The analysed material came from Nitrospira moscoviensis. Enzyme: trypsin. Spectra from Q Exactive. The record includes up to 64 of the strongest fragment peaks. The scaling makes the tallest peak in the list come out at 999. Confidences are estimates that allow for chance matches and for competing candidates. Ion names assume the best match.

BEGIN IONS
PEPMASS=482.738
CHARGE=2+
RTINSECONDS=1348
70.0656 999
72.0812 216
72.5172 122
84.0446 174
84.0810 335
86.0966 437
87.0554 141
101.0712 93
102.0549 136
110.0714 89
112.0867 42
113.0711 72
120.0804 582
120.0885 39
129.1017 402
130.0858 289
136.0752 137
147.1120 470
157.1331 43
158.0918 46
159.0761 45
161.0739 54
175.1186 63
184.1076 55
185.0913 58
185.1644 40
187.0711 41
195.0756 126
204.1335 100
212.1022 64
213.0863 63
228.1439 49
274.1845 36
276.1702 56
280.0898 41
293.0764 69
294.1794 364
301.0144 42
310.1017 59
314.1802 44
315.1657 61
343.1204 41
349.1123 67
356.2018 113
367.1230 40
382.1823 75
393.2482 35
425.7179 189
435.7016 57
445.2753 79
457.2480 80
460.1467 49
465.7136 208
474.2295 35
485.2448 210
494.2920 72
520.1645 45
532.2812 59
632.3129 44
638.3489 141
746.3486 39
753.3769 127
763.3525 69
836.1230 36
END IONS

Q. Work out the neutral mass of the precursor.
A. Take the m/z, subtract 1.00728, multiply what remains by 2, and you get 963.461 Da.

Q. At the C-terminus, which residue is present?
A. Lysine, K.

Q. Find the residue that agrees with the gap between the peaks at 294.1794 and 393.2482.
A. With a residue mass of 99.0684, valine (V) matches the gap of 99.0688.

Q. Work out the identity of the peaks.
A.
- 147.1120: y1
- 294.1794: y2
- 393.2482: y3
- 494.2920: y4
- 638.3489: y6
- 753.3769: y7
- 425.7179: y8^2
- 212.1022: b2
- 129.1017: y1-18
- 130.0858: y1-17
- 276.1702: y2-18
- 195.0756: b2-17
- 310.1017: b3-17
- 367.1230: b4-17
- 87.0554: a1
- 184.1076: a2
- 474.2295: prec-17^2
- 185.0913: PD-28 internal
- 213.0863: PD internal
- 70.0656: Imm-P
- 72.0812: Imm-V
- 84.0810: Imm-K-17
- 120.0804: Imm-F

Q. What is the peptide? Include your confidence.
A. {"NPDGSTVFK": "very strong, 99%"}

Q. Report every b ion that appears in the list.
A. b2.